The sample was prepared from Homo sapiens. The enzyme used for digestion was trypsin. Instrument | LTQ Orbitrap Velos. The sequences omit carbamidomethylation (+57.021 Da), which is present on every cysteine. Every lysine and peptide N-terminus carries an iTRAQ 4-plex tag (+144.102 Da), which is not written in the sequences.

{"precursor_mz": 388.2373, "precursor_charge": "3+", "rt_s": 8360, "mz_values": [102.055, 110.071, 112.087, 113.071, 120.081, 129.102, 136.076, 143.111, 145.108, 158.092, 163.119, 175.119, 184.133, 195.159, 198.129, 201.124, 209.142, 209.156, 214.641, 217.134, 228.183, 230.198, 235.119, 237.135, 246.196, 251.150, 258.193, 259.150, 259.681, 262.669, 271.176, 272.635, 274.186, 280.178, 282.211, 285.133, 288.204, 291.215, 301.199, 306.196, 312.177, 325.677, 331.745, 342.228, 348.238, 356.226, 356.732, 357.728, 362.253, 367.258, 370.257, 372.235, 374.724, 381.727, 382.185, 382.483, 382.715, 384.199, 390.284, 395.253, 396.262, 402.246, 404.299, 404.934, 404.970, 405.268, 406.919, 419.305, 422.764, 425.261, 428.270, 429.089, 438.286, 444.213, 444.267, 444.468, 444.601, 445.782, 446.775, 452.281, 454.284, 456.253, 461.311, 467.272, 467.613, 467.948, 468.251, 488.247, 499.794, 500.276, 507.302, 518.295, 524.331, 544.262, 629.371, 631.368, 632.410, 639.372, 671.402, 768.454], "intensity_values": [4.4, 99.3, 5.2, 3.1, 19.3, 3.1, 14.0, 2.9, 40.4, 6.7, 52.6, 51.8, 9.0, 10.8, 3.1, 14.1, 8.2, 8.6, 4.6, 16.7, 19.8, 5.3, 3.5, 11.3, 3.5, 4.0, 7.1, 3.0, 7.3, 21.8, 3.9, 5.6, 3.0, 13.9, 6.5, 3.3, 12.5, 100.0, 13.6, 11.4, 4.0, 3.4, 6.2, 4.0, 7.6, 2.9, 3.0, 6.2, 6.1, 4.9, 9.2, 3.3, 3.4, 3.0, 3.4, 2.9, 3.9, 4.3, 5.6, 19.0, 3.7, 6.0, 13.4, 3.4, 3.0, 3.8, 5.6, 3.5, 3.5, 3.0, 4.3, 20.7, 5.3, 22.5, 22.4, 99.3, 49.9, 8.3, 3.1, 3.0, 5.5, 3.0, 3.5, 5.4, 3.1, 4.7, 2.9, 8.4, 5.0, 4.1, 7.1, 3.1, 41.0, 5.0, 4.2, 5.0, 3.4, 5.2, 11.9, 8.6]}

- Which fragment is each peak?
  175.12 (y1 +R), 288.20 (y2 +I), 524.33 (y4 +HV), 262.67 (y4^2+), 671.40 (y5 +F), 768.45 (y6 +P), 258.19 (b1 +L), 395.25 (b2 +H), 198.13 (b2^2+), 639.37 (b4 +PF), 158.09 (y1-17), 271.18 (y2-17), 507.30 (y4-17), 230.20 (a1), 367.26 (a2), 382.19 (internal HPF), 110.07 (immonium H), 112.09 (immonium R-17), 120.08 (immonium F), 145.11 (cleaved tag)

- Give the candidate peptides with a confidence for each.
  LHPFHVIR
How sure: 99%
Other possibilities: none

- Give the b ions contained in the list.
  b1, b2 and b4.

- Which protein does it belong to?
  Ribosomal protein uL16-like (RPL10L, Q96L21), residues 91 to 98 (other genes whose proteins hold it: 1).

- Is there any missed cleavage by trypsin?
  No missed cleavages.

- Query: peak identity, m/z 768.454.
  Identity of m/z 768.454: y6 - the last 6 residues (PFHVIR), charge 1+.